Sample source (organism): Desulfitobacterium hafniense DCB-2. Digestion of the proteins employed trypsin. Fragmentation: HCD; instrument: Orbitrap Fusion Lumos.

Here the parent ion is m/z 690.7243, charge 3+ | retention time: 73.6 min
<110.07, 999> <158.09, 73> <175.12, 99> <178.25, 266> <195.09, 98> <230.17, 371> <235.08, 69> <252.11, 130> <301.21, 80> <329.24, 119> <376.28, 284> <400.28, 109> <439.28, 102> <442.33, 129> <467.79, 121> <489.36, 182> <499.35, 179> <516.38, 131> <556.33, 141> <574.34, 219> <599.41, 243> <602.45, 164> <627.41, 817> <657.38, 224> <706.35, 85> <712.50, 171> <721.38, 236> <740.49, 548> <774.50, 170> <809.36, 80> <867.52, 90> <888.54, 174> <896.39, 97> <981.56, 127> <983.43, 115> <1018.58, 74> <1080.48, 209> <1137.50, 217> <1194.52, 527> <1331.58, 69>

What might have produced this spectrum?
[TMT6plex]-AVSSM[Oxidation]PLNHNGN[Deamidated]LIK[TMT6plex] (confidence 90%); or [TMT6plex]-AVSSM[Oxidation]PLNHN[Deamidated]GNLIK[TMT6plex] (confidence 5%)
The fragments leave the site open.

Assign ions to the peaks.
110.07 = Imm-H, 230.17 = whole tag, 301.21 = b1, 376.28 = y1, 400.28 = b2, 489.36 = y2, 556.33 = b4-H2O, 574.34 = b4, 602.45 = y3, 657.38 = b5-CH4SO, 721.38 = b5, 774.50 = y5, 867.52 = b7-CH4SO, 888.54 = y6, 981.56 = b8-CH4SO

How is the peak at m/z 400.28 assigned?
At m/z 400.28 the ion is b2, which denotes the first 2 residues (AV), charge 1+.

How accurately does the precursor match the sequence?
Expected m/z 690.7188; deviation +8.0 ppm.

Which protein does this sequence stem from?
Peptidase M29 aminopeptidase II (Dhaf_2902, B8FYK2), residues 263 to 277.